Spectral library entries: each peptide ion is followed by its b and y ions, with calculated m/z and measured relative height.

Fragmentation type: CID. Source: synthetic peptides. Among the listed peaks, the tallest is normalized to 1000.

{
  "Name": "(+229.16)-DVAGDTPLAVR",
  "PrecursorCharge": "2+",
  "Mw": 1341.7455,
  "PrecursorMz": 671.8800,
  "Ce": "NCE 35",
  "peaks": {"274.19": [10, "y2"],"328.71": [10, "y6 2+"],"345.20": [250, "b1"],"386.22": [30, "y7 2+"],"444.27": [140, "b2"],"499.79": [20, "y10 2+"],"515.30": [120, "b3"],"555.36": [70, "y5"],"572.32": [60, "b4"],"656.41": [1000, "y6"],"687.35": [970, "b5"],"771.44": [40, "y7"],"788.40": [140, "b6"],"828.46": [90, "y8"],"899.49": [160, "y9"],"998.54": [170, "b8"],"1069.57": [80, "b9"],"1168.64": [70, "b10"]}
}

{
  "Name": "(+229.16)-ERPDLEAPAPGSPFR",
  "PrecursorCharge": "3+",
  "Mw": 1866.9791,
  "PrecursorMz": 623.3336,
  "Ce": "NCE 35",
  "peaks": {"258.16": [30, "b2 2+"],"322.19": [20, "y2"],"330.68": [130, "y6 2+"],"359.21": [40, "b1"],"364.20": [1000, "b4 2+"],"366.20": [10, "y7 2+"],"414.72": [20, "y8 2+"],"419.24": [40, "y3"],"420.74": [90, "b5 2+"],"485.26": [450, "b6 2+"],"506.27": [130, "y4"],"515.31": [20, "b2"],"520.78": [320, "b7 2+"],"563.29": [70, "y5"],"569.31": [250, "b8 2+"],"571.30": [10, "y11 2+"],"604.83": [300, "b9 2+"],"612.37": [10, "b3"],"653.35": [20, "b10 2+"],"660.35": [460, "y6"],"681.86": [90, "b11 2+"],"725.38": [170, "b12 2+"],"727.39": [30, "b4"],"731.38": [90, "y7"],"755.39": [30, "y14 2+"],"773.91": [20, "b13 2+"],"828.44": [510, "y8"],"840.48": [10, "b5"],"847.44": [70, "b14 2+"],"899.47": [200, "y9"],"969.52": [60, "b6"],"1028.52": [40, "y10"],"1040.56": [100, "b7"],"1141.60": [220, "y11"],"1208.65": [50, "b9"],"1353.68": [10, "y13"]}
}

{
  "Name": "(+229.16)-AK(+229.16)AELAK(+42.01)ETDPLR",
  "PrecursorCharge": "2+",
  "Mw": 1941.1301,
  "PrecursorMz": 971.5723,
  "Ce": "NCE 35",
  "peaks": {"385.26": [660, "y3"],"601.33": [60, "y5"],"607.32": [30, "y10 2+"],"658.47": [80, "b2"],"671.41": [30, "b8 2+"],"729.50": [50, "b3"],"730.37": [40, "y6"],"779.45": [180, "b10 2+"],"821.47": [60, "y12 2+"],"827.97": [70, "b11 2+"],"858.54": [180, "b4"],"900.48": [40, "y7"],"971.63": [20, "b5"],"1042.67": [100, "b6"],"1084.60": [100, "y9"],"1212.77": [80, "b7"],"1213.64": [70, "y10"],"1284.68": [80, "y11"],"1341.81": [130, "b8"],"1442.86": [30, "b9"],"1557.89": [1000, "b10"],"1641.94": [20, "y12"],"1768.03": [40, "b12"]}
}

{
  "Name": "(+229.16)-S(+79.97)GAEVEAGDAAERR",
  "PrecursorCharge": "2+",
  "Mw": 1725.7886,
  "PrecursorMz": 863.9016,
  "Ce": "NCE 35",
  "peaks": {"331.22": [150, "y2"],"397.17": [50, "b1"],"525.23": [30, "b3"],"531.30": [10, "y4"],"537.27": [10, "y10 2+"],"602.34": [1000, "y5"],"654.27": [100, "b4"],"665.82": [130, "y13 2+"],"717.36": [20, "y6"],"753.34": [50, "b5"],"774.39": [40, "y7"],"776.85": [40, "b13 2+"],"845.42": [200, "y8"],"882.38": [110, "b6"],"953.42": [30, "b7"],"974.47": [50, "y9"],"1010.44": [30, "b8"],"1073.53": [170, "y10"],"1125.47": [680, "b9"],"1196.50": [10, "b10"],"1202.58": [20, "y11"],"1267.54": [10, "b11"],"1273.61": [10, "y12"],"1330.63": [110, "y13"],"1396.58": [120, "b12"],"1552.68": [60, "b13"]}
}